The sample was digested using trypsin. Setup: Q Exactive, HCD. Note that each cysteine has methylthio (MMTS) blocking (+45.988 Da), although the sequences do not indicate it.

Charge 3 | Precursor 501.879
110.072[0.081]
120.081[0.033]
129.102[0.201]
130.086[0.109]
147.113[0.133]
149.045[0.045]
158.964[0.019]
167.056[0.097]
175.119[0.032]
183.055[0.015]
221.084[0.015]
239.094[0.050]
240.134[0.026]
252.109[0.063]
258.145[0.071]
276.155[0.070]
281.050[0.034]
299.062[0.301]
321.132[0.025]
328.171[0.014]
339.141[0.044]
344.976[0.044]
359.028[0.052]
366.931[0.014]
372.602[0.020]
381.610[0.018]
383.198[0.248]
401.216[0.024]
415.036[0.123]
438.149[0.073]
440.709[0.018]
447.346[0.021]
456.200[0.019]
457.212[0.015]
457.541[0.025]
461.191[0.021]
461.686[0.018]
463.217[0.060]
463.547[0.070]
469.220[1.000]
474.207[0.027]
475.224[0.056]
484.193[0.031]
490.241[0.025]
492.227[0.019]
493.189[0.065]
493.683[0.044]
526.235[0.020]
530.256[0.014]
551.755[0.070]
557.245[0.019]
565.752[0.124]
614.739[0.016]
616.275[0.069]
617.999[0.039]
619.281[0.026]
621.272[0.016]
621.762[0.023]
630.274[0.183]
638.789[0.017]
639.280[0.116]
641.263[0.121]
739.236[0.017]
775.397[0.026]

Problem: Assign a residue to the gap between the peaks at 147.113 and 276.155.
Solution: Taking the difference yields 129.042, in agreement with glutamate (E), residue mass 129.043.

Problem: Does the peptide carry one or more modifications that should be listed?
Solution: Reportable modification: yes; phosphorylation on S5.

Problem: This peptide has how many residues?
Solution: 12 residues long.

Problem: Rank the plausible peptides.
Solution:
1) GNRES[+79.9663]DGFREEK, probability 0.99

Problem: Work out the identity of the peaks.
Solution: 120.081 is imm. F, 129.102 is y1-H2O, 130.086 is y1-NH3, 147.113 is y1, 258.145 is y2-H2O, 276.155 is y2, 321.132 is b6-H3PO4 2+, 328.171 is b3, 383.198 is y6 2+, 440.709 is y7 2+, 457.212 is b4, 469.220 is parent-H3PO4 3+, 475.224 is y8-H3PO4 2+, 490.241 is GFRE internal, 526.235 is b5-H3PO4, 565.752 is b10-H3PO4 2+, 614.739 is b10 2+, 630.274 is b11-H3PO4 2+, 641.263 is b6-H3PO4, 739.236 is b6

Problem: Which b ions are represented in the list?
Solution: b3, b4, b6 and b10.

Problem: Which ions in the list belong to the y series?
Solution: y1, y2, y6 and y7.